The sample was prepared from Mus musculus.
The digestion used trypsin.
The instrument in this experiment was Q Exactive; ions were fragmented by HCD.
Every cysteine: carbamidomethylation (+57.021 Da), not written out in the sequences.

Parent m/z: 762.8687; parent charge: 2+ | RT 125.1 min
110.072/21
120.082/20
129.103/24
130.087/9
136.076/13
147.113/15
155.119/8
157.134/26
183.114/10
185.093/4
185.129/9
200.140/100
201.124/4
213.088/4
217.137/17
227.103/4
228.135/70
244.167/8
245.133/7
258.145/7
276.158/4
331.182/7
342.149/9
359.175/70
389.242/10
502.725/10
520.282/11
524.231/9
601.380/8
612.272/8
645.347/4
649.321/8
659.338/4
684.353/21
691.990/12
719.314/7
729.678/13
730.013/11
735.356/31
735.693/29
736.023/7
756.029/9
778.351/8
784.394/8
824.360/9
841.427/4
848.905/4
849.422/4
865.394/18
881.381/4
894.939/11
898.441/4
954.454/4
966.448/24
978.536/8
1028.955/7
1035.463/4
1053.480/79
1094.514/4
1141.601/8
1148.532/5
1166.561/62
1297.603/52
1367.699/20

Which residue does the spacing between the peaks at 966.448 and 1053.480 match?
The spacing of 87.032 matches serine (S), whose residue mass is 87.032.

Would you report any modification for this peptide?
No.

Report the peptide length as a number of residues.
The peptide has 13 residues.

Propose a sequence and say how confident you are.
NLMLSTSEEMIEK (confidence 0.99)

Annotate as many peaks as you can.
129.103: y1-H2O | 130.087: y1-NH3 | 147.113: y1 | 183.114: int. LS-H2O | 200.140: a2 | 201.124: int. LS | 217.137: int. LM-CO | 228.135: b2 | 245.133: int. LM | 258.145: y2-H2O | 276.158: y2 | 331.182: a3 | 342.149: b3-NH3 | 359.175: b3 | 389.242: y3 | 520.282: y4 | 649.321: y5 | 865.394: y7 | 966.448: y8 | 1035.463: y9-H2O | 1053.480: y9 | 1148.532: y10-H2O | 1166.561: y10 | 1297.603: y11

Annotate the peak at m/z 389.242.
For m/z 389.242, the assignment is y3: the last 3 residues (IEK), charge 1+.

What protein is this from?
APOBEC1 complementation factor (A1cf, Q5YD48), residues 237 to 249.

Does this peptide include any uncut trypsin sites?
None were missed.

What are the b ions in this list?
b2 and b3.